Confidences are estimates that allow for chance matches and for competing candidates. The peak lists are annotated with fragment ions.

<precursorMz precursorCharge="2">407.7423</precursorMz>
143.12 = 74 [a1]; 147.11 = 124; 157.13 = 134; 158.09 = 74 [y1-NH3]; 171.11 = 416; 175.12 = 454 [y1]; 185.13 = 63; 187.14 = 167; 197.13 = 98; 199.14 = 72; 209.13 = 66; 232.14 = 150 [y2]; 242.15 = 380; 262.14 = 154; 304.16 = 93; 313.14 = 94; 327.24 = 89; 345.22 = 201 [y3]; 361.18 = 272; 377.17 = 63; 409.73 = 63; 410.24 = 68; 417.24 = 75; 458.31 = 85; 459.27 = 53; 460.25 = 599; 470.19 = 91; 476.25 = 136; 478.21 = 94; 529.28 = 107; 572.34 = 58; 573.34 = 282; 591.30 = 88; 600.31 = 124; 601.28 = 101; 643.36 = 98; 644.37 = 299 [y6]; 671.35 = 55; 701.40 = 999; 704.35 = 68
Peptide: K[Acetyl]DLALGR (0.65); else [Acetyl]-KDLALGR (0.35)
The peaks do not settle the modification site.
Measured neutral mass: 813.470 Da

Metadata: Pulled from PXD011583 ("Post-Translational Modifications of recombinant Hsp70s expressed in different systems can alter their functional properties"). For these measurements the instrument was Q Exactive.